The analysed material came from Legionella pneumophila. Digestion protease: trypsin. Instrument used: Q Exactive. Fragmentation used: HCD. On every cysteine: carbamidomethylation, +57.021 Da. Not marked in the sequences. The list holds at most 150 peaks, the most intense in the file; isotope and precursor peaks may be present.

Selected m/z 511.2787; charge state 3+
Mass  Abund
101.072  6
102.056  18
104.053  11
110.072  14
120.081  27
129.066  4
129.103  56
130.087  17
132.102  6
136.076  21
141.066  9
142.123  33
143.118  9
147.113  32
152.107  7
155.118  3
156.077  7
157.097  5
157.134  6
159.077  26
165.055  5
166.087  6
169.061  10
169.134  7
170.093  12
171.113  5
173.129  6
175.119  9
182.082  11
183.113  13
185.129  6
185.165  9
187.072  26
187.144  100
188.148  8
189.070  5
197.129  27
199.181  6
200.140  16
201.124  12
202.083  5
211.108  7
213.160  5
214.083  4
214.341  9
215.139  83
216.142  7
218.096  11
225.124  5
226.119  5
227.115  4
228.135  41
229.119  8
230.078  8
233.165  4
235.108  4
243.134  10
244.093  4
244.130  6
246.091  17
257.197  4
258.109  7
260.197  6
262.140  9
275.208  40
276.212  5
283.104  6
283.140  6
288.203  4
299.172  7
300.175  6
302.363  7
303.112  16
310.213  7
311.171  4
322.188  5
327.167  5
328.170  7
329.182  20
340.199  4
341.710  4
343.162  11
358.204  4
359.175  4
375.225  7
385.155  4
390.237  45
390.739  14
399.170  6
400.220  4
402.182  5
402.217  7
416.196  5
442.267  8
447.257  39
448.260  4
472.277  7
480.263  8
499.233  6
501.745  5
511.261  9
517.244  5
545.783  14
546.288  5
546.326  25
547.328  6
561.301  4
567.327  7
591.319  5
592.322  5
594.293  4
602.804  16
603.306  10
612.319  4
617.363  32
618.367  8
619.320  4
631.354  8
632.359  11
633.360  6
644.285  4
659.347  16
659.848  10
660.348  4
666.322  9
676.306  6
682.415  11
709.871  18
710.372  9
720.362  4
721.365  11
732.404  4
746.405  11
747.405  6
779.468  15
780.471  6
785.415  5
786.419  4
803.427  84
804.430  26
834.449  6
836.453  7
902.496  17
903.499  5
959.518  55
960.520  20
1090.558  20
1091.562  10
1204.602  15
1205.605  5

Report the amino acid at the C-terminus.
K, that is, lysine.

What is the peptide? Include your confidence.
ITLNMGVGEAVGDKK (prob. 99%)

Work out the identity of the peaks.
| m/z | ion |
|---|---|
| 102.056 | immonium E |
| 104.053 | immonium M |
| 129.103 | y1-H2O |
| 130.087 | y1-NH3 |
| 143.118 | internal AV-CO |
| 147.113 | y1 |
| 157.097 | internal GV |
| 159.077 | internal GE-CO |
| 169.061 | internal GE-H2O |
| 171.113 | internal AV |
| 187.072 | internal GE |
| 187.144 | a2 |
| 188.148 | a2 isotope |
| 189.070 | internal MG |
| 197.129 | b2-H2O |
| 200.140 | internal LN-CO |
| 215.139 | b2 |
| 216.142 | b2 isotope |
| 218.096 | internal NM-CO |
| 228.135 | internal LN |
| 244.130 | internal DK |
| 246.091 | internal NM |
| 257.197 | y2-H2O |
| 258.109 | internal GEA |
| 275.208 | y2 |
| 276.212 | y2 isotope |
| 303.112 | internal NMG |
| 310.213 | b3-H2O |
| 311.171 | internal TLN-H2O |
| 329.182 | internal TLN |
| 343.162 | internal GVGE |
| 359.175 | internal LNM |
| 390.237 | y3 |
| 400.220 | internal VGDK |
| 402.182 | internal NMGV |
| 402.217 | y8++ |
| 416.196 | internal LNMG |
| 442.267 | b4 |
| 447.257 | y4 |
| 448.260 | y4 isotope |
| 480.263 | y10++ |
| 545.783 | y11++ |
| 546.288 | y11++ isotope |
| 546.326 | y5 |
| 547.328 | y5 isotope |
| 594.293 | y12-NH3++ |
| 602.804 | y12++ |
| 603.306 | y12++ isotope |
| 612.319 | b6-H2O |
| 617.363 | y6 |
| 618.367 | y6 isotope |
| 659.347 | y13++ |
| 659.848 | y13++ isotope |
| 660.348 | y13++ 2nd isotope |
| 709.871 | y14++ |
| 710.372 | y14++ isotope |
| 746.405 | y7 |
| 747.405 | y7 isotope |
| 785.415 | y8-H2O |
| 786.419 | y8-H2O isotope |
| 803.427 | y8 |
| 804.430 | y8 isotope |
| 902.496 | y9 |
| 903.499 | y9 isotope |
| 959.518 | y10 |
| 960.520 | y10 isotope |
| 1090.558 | y11 |
| 1091.562 | y11 isotope |
| 1204.602 | y12 |
| 1205.605 | y12 isotope |

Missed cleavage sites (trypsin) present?
1, after K14.